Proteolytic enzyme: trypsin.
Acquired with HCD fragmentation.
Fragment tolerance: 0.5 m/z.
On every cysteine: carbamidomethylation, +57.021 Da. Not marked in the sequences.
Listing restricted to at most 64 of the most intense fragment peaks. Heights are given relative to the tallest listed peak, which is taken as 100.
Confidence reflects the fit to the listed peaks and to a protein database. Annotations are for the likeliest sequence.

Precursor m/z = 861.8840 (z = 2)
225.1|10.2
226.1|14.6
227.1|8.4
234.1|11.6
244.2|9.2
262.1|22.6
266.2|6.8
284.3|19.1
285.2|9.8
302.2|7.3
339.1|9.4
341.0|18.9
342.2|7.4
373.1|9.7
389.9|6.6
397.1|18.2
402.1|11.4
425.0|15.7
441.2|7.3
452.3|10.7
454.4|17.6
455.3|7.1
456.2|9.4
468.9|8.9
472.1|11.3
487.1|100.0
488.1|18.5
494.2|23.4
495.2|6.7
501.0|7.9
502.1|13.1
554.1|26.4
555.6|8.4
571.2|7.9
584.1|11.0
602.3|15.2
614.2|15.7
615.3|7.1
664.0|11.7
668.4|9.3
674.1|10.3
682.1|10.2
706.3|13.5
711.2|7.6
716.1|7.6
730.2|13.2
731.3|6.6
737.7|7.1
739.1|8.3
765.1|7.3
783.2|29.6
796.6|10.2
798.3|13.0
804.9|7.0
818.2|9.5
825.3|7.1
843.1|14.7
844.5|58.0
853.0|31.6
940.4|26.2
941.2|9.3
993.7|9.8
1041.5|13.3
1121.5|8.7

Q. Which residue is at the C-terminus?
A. Residue: lysine (K).

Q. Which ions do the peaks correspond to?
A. 262.1 [y2 +DK], 487.1 [y4 +PQ], 602.3 [y5 +D], 730.2 [y6 +Q], 940.4 [y8 +PI], 1041.5 [y9 +T], 425.0 [b4], 554.1 [b5 +E], 682.1 [b6 +Q], 783.2 [b7 +T], 1121.5 [b10 +PIQ], 373.1 [y3-NH3], 825.3 [y7-H2O], 765.1 [b7-H2O], 397.1 [a4], 853.0 [precursor-H2O²⁺], 488.1 [y4 M+1], 731.3 [y6 M+1], 941.2 [y8 M+1]

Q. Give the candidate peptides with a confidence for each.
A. DGDHEQTPIQDPQDK
Reliability: very strong

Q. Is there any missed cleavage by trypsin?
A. The peptide contains none.

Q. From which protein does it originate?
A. Anti-sigma-I factor RsgI (rsgI, O31655), residues 305 to 319.

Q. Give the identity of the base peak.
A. Assignment for m/z 487.1: y4, i.e. the last 4 residues (PQDK), charge 1+.

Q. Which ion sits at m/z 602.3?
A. Peak m/z 602.3 -> y5: the last 5 residues (DPQDK), charge 1+.